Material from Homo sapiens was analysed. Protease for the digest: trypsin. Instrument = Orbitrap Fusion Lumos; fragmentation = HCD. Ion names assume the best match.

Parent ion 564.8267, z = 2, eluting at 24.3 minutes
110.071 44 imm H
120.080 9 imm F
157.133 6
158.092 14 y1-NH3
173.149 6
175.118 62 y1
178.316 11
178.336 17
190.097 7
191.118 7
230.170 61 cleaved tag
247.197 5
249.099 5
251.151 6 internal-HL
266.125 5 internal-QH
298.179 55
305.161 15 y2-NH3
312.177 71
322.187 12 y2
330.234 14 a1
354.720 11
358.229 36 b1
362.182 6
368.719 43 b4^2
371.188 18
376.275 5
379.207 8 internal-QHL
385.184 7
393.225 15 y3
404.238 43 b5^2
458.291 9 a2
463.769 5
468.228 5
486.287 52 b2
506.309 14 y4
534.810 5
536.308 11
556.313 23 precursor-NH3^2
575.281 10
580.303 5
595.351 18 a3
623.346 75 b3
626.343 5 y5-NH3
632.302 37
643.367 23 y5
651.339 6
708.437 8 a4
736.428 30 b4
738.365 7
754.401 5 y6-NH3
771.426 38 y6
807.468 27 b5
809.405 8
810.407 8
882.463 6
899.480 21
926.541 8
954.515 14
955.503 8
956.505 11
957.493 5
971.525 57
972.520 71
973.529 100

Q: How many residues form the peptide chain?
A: Peptide length = 7 residues.

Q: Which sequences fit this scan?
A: [TMT6plex]-QQHLAFR
Reliability: 99%

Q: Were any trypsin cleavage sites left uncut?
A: None.

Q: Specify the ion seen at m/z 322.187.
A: The ion y2 gives the peak at m/z 322.187; it corresponds to the last 2 residues (FR), charge 1+.

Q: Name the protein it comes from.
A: Pre-rRNA-processing protein TSR1 homolog (TSR1, Q2NL82), residues 241 to 247.

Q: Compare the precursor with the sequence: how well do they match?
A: Since the calculated m/z is 564.8274, the error works out to -1.3 ppm.